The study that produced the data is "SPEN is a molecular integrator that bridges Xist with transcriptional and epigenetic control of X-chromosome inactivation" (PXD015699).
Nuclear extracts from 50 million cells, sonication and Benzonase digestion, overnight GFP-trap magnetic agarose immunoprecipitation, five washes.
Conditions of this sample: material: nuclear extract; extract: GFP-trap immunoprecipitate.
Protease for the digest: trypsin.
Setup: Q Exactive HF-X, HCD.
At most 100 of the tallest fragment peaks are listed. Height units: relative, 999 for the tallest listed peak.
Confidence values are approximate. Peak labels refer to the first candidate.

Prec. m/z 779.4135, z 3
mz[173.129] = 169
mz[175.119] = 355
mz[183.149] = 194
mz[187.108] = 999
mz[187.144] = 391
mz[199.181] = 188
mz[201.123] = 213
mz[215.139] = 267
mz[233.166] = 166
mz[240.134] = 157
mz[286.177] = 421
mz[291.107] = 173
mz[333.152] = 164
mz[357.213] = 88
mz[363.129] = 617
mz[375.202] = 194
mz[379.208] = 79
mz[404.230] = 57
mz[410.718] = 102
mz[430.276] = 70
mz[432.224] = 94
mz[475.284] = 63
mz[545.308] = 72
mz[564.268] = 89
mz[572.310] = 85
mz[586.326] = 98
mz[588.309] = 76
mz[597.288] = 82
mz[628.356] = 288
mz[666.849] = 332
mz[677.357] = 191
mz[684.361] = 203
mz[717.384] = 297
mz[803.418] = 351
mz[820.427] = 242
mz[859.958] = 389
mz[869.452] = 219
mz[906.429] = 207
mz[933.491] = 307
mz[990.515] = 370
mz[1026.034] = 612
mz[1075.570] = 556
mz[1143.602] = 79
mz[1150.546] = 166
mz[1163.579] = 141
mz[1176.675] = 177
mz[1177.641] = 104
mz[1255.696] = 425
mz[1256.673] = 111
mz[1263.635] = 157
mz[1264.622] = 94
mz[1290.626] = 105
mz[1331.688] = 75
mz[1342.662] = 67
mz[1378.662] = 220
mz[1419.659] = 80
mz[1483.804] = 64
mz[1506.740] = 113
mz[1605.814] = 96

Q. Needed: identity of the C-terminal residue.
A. Lysine (K)

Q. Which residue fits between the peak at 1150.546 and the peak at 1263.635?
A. With a residue mass of 113.084, leucine or isoleucine (L/I) matches the gap of 113.089.

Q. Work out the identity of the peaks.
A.
y6 677.357
y8 +ND 906.429
y10 +LM 1150.546
y11 +L 1263.635
y12 +D 1378.662
y14 +VK 1605.814
y14++ 803.418
y15++ +I 859.958
y16++ +F 933.491
y17++ +N 990.515
y18++ +A 1026.034
y18+++ 684.361
y19++ +V 1075.570
y19+++ 717.384
b2 +SV 187.108
b3 +V 286.177
b4 +A 357.213
int. NFI 375.202
int. VANF 432.224

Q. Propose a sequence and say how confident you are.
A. SVVANFIVKDLLMNDRSTGEK
Certainty: 0.99
Other contenders: none